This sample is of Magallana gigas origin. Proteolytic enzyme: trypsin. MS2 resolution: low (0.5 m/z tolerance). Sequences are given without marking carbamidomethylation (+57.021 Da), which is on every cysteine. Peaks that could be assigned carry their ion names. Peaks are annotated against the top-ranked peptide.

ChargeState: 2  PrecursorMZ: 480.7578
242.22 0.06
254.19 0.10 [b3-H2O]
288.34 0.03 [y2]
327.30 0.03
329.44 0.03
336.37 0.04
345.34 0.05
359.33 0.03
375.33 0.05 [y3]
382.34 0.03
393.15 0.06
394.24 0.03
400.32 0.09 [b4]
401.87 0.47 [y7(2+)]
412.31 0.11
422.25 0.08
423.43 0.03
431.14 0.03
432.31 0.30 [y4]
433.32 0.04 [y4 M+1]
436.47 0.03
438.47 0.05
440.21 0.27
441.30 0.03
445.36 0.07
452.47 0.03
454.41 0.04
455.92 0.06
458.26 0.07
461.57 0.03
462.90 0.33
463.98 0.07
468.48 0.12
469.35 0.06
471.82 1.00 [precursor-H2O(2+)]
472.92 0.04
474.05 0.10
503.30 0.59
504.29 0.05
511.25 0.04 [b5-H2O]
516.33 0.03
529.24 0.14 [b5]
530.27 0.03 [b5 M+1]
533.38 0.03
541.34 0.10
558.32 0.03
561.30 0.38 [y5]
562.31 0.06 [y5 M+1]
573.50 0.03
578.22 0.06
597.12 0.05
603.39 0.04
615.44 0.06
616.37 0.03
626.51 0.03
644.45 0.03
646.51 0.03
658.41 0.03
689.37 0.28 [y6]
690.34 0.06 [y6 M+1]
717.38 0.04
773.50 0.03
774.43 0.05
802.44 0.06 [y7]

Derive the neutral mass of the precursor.
Taking the proton mass 1.00728 off the m/z and then multiplying by 2 gives 959.501 Da.

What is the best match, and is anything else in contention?
ASLQEGSLR (0.99)

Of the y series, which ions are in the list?
y2, y3, y4, y5, y6 and y7.